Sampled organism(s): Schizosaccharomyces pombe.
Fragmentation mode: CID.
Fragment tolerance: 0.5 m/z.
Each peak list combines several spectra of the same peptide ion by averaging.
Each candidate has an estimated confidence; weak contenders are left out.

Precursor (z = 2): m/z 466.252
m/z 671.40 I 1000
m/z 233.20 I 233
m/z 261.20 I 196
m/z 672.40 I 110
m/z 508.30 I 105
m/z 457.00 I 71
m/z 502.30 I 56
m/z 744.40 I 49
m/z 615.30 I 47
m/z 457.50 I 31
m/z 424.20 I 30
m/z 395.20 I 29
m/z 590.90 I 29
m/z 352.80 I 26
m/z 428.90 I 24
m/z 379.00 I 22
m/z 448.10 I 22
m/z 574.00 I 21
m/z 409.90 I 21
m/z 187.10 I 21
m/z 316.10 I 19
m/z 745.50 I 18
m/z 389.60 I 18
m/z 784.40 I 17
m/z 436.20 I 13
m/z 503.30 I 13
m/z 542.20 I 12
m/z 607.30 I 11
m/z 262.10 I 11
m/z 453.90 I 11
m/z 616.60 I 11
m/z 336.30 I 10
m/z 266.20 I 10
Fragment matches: 395.20 y3 +M(ox)TK, 508.30 y4 +I, 671.40 y5 +Y, 261.20 b2 +FL, 424.20 b3 +Y, 233.20 a2, 672.40 y5 iso1
Candidates, best first:
1. FLYIM(ox)TK: 0.98
Chemical formula: C45H70N8O11S
Monoisotopic mass: 930.4885 Da
Cleavages seen: 3 of 6
From protein: UDP-glucose:glycoprotein glucosyltransferase (gpt1, Q09140)
Residues whose order the peaks leave open: F1-L2, M5-K7